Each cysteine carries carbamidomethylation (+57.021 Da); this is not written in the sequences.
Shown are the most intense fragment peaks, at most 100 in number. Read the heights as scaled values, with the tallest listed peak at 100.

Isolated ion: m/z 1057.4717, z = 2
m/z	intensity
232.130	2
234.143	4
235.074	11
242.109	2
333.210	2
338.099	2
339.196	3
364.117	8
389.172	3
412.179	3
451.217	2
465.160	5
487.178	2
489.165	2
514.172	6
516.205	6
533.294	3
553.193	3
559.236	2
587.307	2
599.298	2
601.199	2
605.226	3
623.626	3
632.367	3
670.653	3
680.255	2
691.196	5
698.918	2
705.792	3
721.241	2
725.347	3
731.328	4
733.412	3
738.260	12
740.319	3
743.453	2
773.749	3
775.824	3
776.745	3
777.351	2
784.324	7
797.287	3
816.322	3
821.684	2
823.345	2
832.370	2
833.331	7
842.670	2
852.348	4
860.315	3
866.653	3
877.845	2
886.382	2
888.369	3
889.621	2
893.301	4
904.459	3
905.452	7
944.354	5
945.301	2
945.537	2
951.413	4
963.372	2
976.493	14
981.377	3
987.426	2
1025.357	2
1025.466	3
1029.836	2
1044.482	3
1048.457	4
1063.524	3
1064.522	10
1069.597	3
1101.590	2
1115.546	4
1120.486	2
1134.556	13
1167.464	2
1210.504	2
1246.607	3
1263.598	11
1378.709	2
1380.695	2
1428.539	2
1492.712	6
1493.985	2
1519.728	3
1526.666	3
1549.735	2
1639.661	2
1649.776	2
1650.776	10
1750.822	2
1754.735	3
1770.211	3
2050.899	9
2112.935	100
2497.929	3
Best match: M(ox)SETSADIEASAGDTVEAVSK
Confidence in the match: 99%
Mods: oxidation on M1
Theoretical neutral mass: 2112.9369 Da
Mass error: -3.8 ppm
Matched intensity: 27%
Bonds covered: 14 of 20
Source protein: Sensory rhodopsin I transducer (htr1, P0DMI3)
Residues: 218-238
Order not fixed by the main ion series: M1-S2, S5-D7, G13-D14, E17-A18, S20-K21
Peak annotations: 234.143 y2 | 333.210 y3 | 533.294 y5 | 632.367 y6 | 733.412 y7 | 905.452 y9 | 976.493 y10 | 1063.524 y11 | 1134.556 y12 | 1263.598 y13 | 1649.776 y17 | 1750.822 y18 | 235.074 b2 | 364.117 b3 | 465.160 b4 | 738.260 b7 | 559.236 b6-CH4SO | 605.226 b6-H2O | 833.331 b8-H2O | 987.426 b10-CH4SO | 1025.466 precursor-CH4SO^2 | 1048.457 precursor-H2O^2

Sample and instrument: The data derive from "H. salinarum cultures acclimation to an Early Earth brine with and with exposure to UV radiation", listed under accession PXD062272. The analysed material came from Halobacterium salinarum NRC-1. Sample conditions: strain: NRC-1; material: cell envelope extract; extract: cell envelope proteins, tryptic digest. Digestion enzyme: trypsin. The instrument in this experiment was maXis.